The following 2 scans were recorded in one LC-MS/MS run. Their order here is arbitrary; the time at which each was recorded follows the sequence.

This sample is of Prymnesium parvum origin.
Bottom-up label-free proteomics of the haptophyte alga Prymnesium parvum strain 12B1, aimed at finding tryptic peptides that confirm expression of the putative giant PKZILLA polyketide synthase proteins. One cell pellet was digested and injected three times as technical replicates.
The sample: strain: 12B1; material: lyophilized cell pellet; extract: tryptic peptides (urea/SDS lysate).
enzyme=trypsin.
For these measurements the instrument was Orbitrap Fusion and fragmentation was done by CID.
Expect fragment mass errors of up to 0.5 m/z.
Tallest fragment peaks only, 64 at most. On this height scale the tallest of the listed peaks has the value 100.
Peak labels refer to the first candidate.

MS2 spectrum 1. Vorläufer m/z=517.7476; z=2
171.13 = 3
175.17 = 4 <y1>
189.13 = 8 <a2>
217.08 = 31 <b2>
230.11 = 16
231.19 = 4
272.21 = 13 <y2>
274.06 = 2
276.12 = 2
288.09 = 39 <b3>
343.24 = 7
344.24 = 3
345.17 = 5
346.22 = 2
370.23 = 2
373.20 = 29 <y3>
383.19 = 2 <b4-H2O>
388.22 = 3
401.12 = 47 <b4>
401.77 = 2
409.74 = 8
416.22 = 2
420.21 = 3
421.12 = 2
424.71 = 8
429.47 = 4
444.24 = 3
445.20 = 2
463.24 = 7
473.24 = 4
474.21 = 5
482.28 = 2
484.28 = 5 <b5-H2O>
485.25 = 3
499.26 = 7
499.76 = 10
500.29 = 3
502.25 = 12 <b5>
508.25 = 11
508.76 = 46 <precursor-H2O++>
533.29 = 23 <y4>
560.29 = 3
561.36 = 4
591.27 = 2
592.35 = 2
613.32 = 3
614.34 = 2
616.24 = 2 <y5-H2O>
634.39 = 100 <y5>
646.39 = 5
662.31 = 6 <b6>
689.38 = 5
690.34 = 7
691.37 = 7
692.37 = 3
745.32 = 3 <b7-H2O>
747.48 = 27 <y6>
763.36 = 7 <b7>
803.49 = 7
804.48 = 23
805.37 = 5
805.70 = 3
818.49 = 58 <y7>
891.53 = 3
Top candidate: SEAITC[Carbamidomethyl]TPR
Estimated probability: 0.99
Retention time: 25.8 min

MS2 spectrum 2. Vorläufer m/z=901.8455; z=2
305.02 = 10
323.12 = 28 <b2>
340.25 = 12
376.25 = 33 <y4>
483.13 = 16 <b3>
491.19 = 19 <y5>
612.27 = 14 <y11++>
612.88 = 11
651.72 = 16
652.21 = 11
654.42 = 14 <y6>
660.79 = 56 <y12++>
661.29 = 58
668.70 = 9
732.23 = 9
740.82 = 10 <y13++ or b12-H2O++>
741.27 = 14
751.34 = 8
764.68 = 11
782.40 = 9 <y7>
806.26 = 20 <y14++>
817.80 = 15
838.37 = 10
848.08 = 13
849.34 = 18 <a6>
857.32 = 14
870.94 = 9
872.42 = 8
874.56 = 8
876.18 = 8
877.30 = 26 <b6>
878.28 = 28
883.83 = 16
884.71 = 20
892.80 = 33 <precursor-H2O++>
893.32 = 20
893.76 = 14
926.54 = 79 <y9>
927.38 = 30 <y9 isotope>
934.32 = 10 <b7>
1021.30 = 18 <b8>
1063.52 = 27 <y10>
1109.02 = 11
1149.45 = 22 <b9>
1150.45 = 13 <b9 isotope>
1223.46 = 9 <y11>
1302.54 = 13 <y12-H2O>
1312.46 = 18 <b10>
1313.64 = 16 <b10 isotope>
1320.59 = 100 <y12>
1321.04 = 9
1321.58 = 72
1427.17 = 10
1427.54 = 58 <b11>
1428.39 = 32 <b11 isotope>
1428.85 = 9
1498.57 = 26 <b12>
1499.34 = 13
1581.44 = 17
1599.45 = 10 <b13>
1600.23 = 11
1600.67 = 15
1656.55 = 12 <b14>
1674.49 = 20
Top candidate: [Formyl]-YMC[Carbamidomethyl]PC[Carbamidomethyl]HGSQYDATGK
Estimated probability: 0.90
Retention time: 56.8 min